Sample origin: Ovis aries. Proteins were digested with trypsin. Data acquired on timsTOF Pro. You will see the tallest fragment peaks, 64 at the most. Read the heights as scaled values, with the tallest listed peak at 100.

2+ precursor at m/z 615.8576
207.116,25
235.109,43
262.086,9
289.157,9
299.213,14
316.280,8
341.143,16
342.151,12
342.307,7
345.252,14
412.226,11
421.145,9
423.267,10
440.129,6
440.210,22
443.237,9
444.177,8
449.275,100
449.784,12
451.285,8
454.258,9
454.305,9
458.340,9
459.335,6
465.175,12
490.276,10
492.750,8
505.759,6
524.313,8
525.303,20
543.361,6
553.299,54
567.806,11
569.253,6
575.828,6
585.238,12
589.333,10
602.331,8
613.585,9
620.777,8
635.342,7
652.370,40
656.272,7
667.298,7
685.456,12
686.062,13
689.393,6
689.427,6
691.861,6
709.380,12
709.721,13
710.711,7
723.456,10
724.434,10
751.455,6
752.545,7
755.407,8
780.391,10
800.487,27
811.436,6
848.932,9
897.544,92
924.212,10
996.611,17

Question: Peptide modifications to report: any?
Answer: No modifications to list.

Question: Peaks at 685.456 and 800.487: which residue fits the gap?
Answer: Measured gap 115.031 versus residue mass 115.027: a match to aspartate (D).

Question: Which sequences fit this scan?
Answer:
1. YAVPDQVLVVK, very strong

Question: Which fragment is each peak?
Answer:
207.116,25 a2
235.109,43 b2
262.086,9 ?
289.157,9 ?
299.213,14 ?
316.280,8 ?
341.143,16 ?
342.151,12 ?
342.307,7 ?
345.252,14 y3
412.226,11 ?
421.145,9 ?
423.267,10 ?
440.129,6 ?
440.210,22 ?
443.237,9 ?
444.177,8 ?
449.275,100 y8(2+)
449.784,12 ?
451.285,8 ?
454.258,9 ?
454.305,9 ?
458.340,9 y4
459.335,6 ?
465.175,12 ?
490.276,10 ?
492.750,8 ?
505.759,6 ?
524.313,8 ?
525.303,20 ?
543.361,6 ?
553.299,54 int(PDQVL)
567.806,11 ?
569.253,6 ?
575.828,6 ?
585.238,12 ?
589.333,10 ?
602.331,8 ?
613.585,9 ?
620.777,8 ?
635.342,7 ?
652.370,40 int(PDQVLV)
656.272,7 ?
667.298,7 ?
685.456,12 y6
686.062,13 ?
689.393,6 ?
689.427,6 ?
691.861,6 ?
709.380,12 ?
709.721,13 ?
710.711,7 ?
723.456,10 ?
724.434,10 ?
751.455,6 ?
752.545,7 ?
755.407,8 ?
780.391,10 ?
800.487,27 y7
811.436,6 ?
848.932,9 ?
897.544,92 y8
924.212,10 ?
996.611,17 y9

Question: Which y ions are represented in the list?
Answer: y3, y4, y6, y7, y8 and y9.

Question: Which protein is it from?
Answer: Acyl-CoA synthetase short chain family member 1 (ACSS1, A0AC11B6U5), residues 625 to 635; number of other genes with the same peptide: 1.

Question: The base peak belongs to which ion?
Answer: m/z 449.275 = y8(2+); the last 8 residues (PDQVLVVK), charge 2+.